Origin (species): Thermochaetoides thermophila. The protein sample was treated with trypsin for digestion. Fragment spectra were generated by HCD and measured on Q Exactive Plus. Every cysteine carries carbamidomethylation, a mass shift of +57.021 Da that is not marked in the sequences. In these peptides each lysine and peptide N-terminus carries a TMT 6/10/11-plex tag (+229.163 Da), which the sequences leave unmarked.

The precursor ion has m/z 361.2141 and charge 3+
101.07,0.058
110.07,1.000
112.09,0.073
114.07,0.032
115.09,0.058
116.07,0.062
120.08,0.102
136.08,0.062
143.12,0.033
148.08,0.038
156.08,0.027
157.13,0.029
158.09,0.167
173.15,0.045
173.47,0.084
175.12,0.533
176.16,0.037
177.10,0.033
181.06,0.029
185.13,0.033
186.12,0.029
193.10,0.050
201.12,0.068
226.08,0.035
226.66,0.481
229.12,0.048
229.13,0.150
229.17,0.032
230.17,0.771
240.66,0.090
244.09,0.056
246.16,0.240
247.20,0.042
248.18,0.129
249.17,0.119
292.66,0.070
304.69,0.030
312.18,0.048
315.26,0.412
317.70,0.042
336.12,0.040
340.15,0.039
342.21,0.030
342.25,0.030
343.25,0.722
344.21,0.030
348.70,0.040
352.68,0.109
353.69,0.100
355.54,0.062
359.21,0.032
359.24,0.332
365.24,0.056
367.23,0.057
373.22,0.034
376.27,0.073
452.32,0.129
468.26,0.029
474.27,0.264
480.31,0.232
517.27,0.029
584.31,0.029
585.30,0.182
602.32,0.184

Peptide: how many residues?
7 residues.

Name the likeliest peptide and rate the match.
LHQN[Deamidated]LAR - 0.99

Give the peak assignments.
| m/z | ion |
|---|---|
| 175.12 | y1 |
| 246.16 | y2 |
| 359.24 | y3 |
| 474.27 | y4 |
| 602.32 | y5 |
| 343.25 | b1 |
| 480.31 | b2 |
| 240.66 | b2++ |
| 304.69 | b3++ |
| 158.09 | y1-NH3 |
| 229.13 | y2-NH3 |
| 342.21 | y3-NH3 |
| 585.30 | y5-NH3 |
| 353.69 | b4-NH3++ |
| 315.26 | a1 |
| 452.32 | a2 |
| 355.54 | prec-NH3+++ |
| 157.13 | LA-CO internal |
| 185.13 | LA internal |
| 201.12 | N[Deamidated]L-CO internal |
| 229.12 | N[Deamidated]L internal |
| 244.09 | QN[Deamidated] internal |
| 101.07 | imm(Q) |
| 110.07 | imm(H) |
| 112.09 | imm(R-NH3) |
| 230.17 | intact tag |

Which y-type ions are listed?
y1, y2, y3, y4 and y5.

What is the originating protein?
phenylalanine--tRNA ligase (CTHT_0024970, G0S5P2, Chaetomium thermophilum), residues 137 to 143.